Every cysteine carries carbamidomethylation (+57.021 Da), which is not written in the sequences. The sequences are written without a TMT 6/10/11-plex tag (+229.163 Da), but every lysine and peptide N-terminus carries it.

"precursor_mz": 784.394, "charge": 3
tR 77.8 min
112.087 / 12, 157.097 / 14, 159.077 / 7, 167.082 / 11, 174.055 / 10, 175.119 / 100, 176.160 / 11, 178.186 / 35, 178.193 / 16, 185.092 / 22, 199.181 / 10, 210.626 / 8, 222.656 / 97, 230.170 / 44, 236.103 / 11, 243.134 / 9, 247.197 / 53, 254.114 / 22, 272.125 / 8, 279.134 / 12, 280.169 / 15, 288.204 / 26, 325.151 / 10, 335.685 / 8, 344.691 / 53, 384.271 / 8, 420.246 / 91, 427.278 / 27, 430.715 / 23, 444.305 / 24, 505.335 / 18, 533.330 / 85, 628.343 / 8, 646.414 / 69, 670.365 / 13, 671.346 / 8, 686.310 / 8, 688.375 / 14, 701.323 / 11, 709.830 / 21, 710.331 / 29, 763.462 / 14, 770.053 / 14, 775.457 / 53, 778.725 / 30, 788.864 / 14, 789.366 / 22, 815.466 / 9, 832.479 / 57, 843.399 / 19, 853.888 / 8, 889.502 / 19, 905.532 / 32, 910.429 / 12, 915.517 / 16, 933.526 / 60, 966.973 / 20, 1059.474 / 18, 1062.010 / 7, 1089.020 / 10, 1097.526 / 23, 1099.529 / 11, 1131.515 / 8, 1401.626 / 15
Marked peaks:
ion	m/z
R-NH3 immonium	112.087
internal-PS-CO	157.097
internal-GT	159.077
internal-PS-H2O	167.082
y1	175.119
internal-PS	185.092
y3++	222.656
whole tag	230.170
internal-LE	243.134
internal-PSS-H2O	254.114
internal-PSS	272.125
y4++	280.169
y5-H2O++	335.685
y5++	344.691
b1	420.246
y3-NH3	427.278
y7++	430.715
y3	444.305
a2	505.335
b2	533.330
b3	646.414
y5-H2O	670.365
y5-NH3	671.346
y5	688.375
y13-NH3++	701.323
y13++	709.830
y13++ isotope	710.331
b4	775.457
p-NH3+++	778.725
y15++	788.864
y15++ isotope	789.366
b5	832.479
y7-NH3	843.399
a6	905.532
b6-H2O	915.517
b6	933.526
y9-NH3	1059.474
y13-NH3	1401.626
Call: W(+3.99)LLEGTPSSASEGDEDLRR - probable
Modified residues: oxidation to kynurenine on W1 | Chemical formula: C96[13C]4H160N27[15N]O37 | Explained intensity: 76% | Cleavages seen: 11 of 18 | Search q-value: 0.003 | Neutral mass: 2350.160 Da | Order not fixed by the main ion series: P7-E12, G13-D14, L17-R18

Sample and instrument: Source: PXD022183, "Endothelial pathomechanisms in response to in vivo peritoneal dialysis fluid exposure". Origin (species): Homo sapiens. Protein digestion was performed with trypsin. Mass spectrometer Q Exactive, fragmentation HCD.